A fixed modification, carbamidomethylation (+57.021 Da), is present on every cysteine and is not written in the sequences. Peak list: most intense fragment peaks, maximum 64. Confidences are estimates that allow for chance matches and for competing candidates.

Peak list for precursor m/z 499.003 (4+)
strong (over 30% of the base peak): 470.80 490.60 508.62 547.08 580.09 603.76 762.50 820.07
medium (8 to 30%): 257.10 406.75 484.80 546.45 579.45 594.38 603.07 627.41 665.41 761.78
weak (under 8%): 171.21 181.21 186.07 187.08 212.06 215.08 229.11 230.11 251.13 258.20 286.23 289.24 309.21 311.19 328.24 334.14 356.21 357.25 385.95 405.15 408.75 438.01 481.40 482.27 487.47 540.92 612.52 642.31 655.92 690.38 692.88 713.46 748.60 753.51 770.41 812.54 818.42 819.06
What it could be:
1. GGAAVDPDSGLEHSAHVLEK(+4), 0.99
PTMs: a SILAC label on K20; Elemental formula: C84H129[2H]4N25O31; Bonds covered: 9 of 19; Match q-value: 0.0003; Taxon: Homo sapiens; Measured neutral mass: 1991.983 Da
Fragment matches: 580.09 y16+++ | 547.08 y15+++ | 470.80 b11++ | 603.76 b13++ | 508.62 y14+++ | 627.41 y18+++ | 257.10 b4+ | 665.41 b8-H2O+ | 761.78 y14++ | 356.21 b5+ | 186.07 b3+ | 655.92 y12++ | 713.46 y13++

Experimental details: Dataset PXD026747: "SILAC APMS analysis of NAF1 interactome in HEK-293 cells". Source organism: Homo sapiens. Sample details: strain: Flp-In T-REx 293; material: cells; time: 3 h induction. The peptides come from proteins digested with trypsin. Acquisition instrument: LTQ Orbitrap Elite. Fragment tolerance: 0.5 m/z.